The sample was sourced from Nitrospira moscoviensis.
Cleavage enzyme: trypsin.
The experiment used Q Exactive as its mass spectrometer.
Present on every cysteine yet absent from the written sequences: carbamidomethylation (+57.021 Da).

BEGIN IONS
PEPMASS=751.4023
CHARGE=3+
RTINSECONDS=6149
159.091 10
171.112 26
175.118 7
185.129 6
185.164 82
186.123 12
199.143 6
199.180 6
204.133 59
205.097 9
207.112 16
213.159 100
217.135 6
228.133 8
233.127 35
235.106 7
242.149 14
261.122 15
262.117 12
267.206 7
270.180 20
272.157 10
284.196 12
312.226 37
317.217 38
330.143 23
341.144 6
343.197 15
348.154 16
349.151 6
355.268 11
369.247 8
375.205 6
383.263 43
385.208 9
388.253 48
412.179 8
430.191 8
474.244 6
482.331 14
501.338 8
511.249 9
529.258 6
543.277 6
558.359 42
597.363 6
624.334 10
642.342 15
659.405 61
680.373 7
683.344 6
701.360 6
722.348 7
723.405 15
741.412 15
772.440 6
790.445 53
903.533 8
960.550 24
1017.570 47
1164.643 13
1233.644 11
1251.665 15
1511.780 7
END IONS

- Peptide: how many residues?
  Its length is 23 residues.

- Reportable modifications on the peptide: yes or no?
  No reportable modification.

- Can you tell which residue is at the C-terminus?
  Residue: lysine (K).

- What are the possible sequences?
  IVVAVDGSPYSFGGLMTGLALGK - 99%

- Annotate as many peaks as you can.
  213.16	b2
185.16	a2
659.41	y7
204.13	y2
790.45	y8
388.25	y4
1017.57	y11
383.26	b4
558.36	y6
317.22	y3
312.23	b3
233.13	internal PY-CO
171.11	internal VA
960.55	y10
330.14	internal SPY-H2O
270.18	internal VVA
348.15	internal SPY
207.11	internal SF-CO
1251.67	y13
723.41	b8-H2O
343.20	internal TGLA
261.12	internal PY
741.41	b8
242.15	internal GLA
482.33	b5
1164.64	y12
262.12	internal FGG
186.12	y2-H2O
355.27	a4
272.16	internal TGL
385.21	internal VAVD
205.10	internal FG
369.25	internal VVAV
501.34	y5
228.13	internal GGL
903.53	y9
235.11	internal SF
1511.78	y15
772.44	y8-H2O
185.13	internal LA
597.36	b6
349.15	internal SFGG
199.14	internal VV

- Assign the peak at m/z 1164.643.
  The peak at m/z 1164.643 is the ion y12, which here means the last 12 residues (FGGLMTGLALGK), charge 1+.

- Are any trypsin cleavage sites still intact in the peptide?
  None.

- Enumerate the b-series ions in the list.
  b2, b3, b4, b5, b6 and b8.